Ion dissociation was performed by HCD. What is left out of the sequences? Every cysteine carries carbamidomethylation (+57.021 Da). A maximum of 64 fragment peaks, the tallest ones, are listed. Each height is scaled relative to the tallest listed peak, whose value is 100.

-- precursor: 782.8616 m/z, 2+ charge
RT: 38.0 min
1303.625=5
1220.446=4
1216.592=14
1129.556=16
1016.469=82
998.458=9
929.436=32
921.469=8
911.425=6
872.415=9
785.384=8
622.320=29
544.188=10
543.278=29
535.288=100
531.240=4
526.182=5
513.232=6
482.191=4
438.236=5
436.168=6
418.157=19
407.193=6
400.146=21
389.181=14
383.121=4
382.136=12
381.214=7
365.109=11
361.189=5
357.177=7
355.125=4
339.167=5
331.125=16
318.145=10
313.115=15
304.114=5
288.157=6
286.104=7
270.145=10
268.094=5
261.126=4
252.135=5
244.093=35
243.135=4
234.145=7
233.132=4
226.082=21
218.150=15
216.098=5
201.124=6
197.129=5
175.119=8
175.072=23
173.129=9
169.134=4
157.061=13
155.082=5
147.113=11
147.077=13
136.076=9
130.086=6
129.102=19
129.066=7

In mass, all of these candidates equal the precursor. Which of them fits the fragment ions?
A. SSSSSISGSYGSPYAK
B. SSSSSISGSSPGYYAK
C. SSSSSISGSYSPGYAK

SSSSSISGSYSPGYAK, listed as C. The counts of b and y ions that match are 13 for A, 12 for B and 15 for C.

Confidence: high, 99%
Peak annotations: 129.102 y1-H2O, 130.086 y1-NH3, 136.076 Y immonium, 147.077 a2, 147.113 y1, 155.082 internal PG, 157.061 b2-H2O, 175.072 b2, 201.124 y2-NH3, 218.150 y2, 244.093 b3-H2O, 270.145 internal SSI-H2O, 288.157 internal SSI, 318.145 internal PGY, 331.125 b4-H2O, 381.214 y3, 389.181 internal PGYA, 418.157 b5-H2O, 436.168 b5, 438.236 y4, 531.240 b6-H2O, 535.288 y5, 622.320 y6, 785.384 y7, 872.415 y8, 911.425 y9-H2O, 929.436 y9, 998.458 y10-H2O, 1016.469 y10, 1129.556 y11, 1216.592 y12, 1303.625 y13